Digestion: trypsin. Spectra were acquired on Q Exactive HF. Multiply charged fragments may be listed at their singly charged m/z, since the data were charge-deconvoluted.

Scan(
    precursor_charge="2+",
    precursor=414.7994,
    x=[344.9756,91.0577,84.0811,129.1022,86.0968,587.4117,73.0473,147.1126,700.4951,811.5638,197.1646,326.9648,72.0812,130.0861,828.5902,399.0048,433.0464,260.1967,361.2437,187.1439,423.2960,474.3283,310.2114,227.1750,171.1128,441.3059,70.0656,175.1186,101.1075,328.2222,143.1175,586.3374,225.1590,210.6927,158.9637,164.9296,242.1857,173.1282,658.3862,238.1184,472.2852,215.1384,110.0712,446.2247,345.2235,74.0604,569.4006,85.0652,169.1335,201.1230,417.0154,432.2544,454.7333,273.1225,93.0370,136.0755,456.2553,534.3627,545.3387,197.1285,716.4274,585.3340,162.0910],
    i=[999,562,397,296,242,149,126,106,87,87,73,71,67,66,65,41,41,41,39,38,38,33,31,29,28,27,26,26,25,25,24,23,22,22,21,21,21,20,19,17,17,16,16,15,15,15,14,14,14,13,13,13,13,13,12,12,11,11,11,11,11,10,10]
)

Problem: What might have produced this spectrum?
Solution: KILLTIK
Estimated confidence: 99%
Other candidates: none close

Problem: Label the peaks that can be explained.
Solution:
74.0604	immonium T
84.0811	immonium K-NH3
86.0968	immonium L/I
101.1075	a1
129.1022	y1-H2O
130.0861	y1-NH3
147.1126	y1
225.1590	b2-NH3
242.1857	b2
260.1967	y2
361.2437	y3
474.3283	y4
569.4006	b5
587.4117	y5
700.4951	y6
828.5902	precursor